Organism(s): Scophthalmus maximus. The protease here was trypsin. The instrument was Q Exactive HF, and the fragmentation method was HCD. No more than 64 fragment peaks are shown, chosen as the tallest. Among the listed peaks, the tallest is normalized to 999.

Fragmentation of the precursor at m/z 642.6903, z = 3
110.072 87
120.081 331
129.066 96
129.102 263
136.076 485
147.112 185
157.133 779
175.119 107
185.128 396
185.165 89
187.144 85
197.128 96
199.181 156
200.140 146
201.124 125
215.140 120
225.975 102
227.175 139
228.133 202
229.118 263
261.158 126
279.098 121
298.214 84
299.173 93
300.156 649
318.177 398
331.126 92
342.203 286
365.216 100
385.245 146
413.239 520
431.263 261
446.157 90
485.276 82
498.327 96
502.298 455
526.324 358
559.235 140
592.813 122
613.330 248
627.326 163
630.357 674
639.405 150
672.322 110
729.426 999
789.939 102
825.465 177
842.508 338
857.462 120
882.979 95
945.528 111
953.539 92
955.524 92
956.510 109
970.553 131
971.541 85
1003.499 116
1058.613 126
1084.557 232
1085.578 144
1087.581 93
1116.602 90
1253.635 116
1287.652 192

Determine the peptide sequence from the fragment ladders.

The precursor ion (m/z 642.6903, charge 3+) has a neutral mass of 1925.049 Da.

y series, read from the C-terminus, beginning at water plus a proton (19.018):
y1 147.112: +128.094 = K
y2 261.158: +114.046 = N
y3 318.177: +57.019 = G
y4 431.263: +113.086 = L/I
y5 502.298: +71.035 = A
y6 630.357: +128.059 = Q
y7 729.426: +99.069 = V
y8 842.508: +113.082 = L/I
y? 1287.652: +445.144 = a gap of unknown composition
Mass difference, last y ion to MH+: 638.40 = a gap of unknown composition

b ions: N-terminus first, starting mass one proton (1.007):
b2 185.128: +184.121 = perhaps A + L/I (order unknown)
b3 300.156: +115.028 = D
b4 413.239: +113.083 = L/I
b5 526.324: +113.085 = L/I
b6 639.405: +113.081 = L/I
b? 1084.557: +445.152 = a gap of unknown composition

The steps fix [184.121]DLLL[445.152]LVQALGNK, where a mass stands for residues that they leave open. L = Leu or Ile.

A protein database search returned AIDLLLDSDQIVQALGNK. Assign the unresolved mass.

The gap of 184.121 is AI, calculated 184.121.
The gap of 445.152 is DSDQ, calculated 445.144.
Whole peptide: calculated 1925.047 Da, measured 1925.049.

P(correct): 0.99
Peak assignments:
147.112	y1
261.158	y2
318.177	y3
431.263	y4
502.298	y5
630.357	y6
729.426	y7
365.216	y7++
842.508	y8
1287.652	y12
185.128	b2
300.156	b3
413.239	b4
526.324	b5
639.405	b6
1084.557	b10
129.102	y1-H2O
485.276	y5-NH3
613.330	y6-NH3
953.539	y9-NH3
157.133	a2
385.245	a4
498.327	a5
199.181	internal-LL-CO
200.140	internal-VQ-CO
201.124	internal-ID-CO
227.175	internal-LL
228.133	internal-VQ
229.118	internal-ID
299.173	internal-VQA
331.126	internal-SDQ
342.203	internal-IDL